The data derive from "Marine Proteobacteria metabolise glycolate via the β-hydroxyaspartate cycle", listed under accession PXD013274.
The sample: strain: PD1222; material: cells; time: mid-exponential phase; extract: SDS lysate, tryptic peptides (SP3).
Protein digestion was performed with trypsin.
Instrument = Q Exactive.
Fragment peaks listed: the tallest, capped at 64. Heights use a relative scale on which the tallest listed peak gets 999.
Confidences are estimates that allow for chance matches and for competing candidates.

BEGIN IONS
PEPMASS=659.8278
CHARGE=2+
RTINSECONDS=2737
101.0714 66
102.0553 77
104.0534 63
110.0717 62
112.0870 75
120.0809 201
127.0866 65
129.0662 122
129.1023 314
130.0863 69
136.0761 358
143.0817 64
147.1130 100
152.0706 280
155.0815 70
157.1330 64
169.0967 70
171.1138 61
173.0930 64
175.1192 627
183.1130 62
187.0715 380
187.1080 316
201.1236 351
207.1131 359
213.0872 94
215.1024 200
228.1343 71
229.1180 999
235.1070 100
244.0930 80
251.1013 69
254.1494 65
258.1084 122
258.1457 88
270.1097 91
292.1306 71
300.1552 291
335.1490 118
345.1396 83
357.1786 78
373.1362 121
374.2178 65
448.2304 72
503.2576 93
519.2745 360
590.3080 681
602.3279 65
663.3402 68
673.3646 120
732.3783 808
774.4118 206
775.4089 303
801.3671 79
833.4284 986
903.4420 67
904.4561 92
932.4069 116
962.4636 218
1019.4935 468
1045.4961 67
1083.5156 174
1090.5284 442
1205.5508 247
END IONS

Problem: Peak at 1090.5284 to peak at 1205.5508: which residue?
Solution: Between the peaks lies a gap of 115.0224, matching aspartate (D), for which the residue mass is 115.0269.

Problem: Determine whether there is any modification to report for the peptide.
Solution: Modified: yes (carbamidomethylation on C12).

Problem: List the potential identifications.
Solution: IDAGETAAAALC(cam)R
Estimated confidence: very strong, 99%

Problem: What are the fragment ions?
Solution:
y1	175.1192
y2	335.1490
y3	448.2304
y4	519.2745
y5	590.3080
y7	732.3783
y8	833.4284
y9	962.4636
y10	1019.4935
y11	1090.5284
y12	1205.5508
b2	229.1180
b3	300.1552
b4	357.1786
a2	201.1236
int AG-CO	101.0714
int AG	129.0662
int AA	143.0817
int TA-H2O	155.0815
int TA	173.0930
int DA	187.0715
int DAG	244.0930
int AGE	258.1084
int DAGE	373.1362
immonium E	102.0553
immonium R-NH3	112.0870

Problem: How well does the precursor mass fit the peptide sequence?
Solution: Compared with the calculated m/z (659.8246), the error amounts to +4.8 ppm.

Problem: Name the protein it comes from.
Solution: NUDIX hydrolase (Pden_1163, A1B176), residues 35 to 47.

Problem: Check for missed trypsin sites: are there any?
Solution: Count: 0.